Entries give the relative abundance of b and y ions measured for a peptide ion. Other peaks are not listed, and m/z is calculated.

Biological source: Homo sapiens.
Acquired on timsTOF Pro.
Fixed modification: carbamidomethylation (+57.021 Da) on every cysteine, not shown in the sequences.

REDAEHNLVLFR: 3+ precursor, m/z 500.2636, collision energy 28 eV
218.139(236) y3++
286.151(295) b2
322.187(224) y2
369.662(278) b6++
401.178(269) b3
426.683(848) b7++
435.271(352) y3
449.767(152) y7++
472.215(328) b4
483.225(636) b8++
532.760(203) b9++
534.340(1000) y4
589.302(143) b10++
601.258(842) b5
647.424(385) y5
662.836(149) b11++
738.317(191) b6
761.467(481) y6
852.359(102) b7
898.526(30) y7
965.444(33) b8
1064.512(81) b9

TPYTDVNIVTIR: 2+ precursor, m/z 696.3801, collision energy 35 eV
288.203(276) y2
362.171(829) b3
389.251(271) y3
463.219(365) b4
488.319(713) y4
578.246(293) b5
601.403(332) y5
677.314(680) b6
715.446(801) y6
791.357(293) b7
814.515(398) y7
904.441(138) b8
929.541(1000) y8
1030.589(514) y9
1193.652(61) y10
1290.705(199) y11

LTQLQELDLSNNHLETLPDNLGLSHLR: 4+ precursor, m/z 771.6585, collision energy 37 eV
215.139(132) b2
256.651(274) y4++
288.203(147) y2
341.703(227) y6++
343.198(234) b3
398.245(166) y7++
425.262(180) y3
456.282(291) b4
512.294(522) y4
561.307(463) y10++
584.340(166) b5
617.849(255) y11++
625.378(210) y5
668.373(151) y12++
682.399(1000) y6
713.383(232) b6
732.894(104) y13++
795.484(194) y7
810.423(109) b14++
826.467(140) b7
857.965(106) y15++
909.526(154) y8
914.987(175) y16++
925.468(121) b16++
941.494(128) b8
972.008(156) y17++
982.010(154) b17++
1015.524(213) y18++
1024.553(147) y9
1072.066(87) y19++
1121.606(194) y10
1129.580(123) y20++
1141.610(111) b10
1145.072(125) b20++
1186.122(54) y21++
1234.690(111) y11
1250.643(69) y22++
1371.214(97) y24++

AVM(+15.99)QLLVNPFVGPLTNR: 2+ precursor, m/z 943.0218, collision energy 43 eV
289.162(320) y2
318.148(313) b3
390.210(257) y3
446.207(229) b4
559.291(1000) b5
600.346(208) y5
657.368(366) y6
672.375(377) b6
756.436(106) y7
771.443(578) b7
885.486(151) b8
903.505(162) y8
982.539(275) b9
1000.557(394) y9
1114.600(264) y10
1213.669(183) y11
1228.676(99) b11
1326.753(222) y12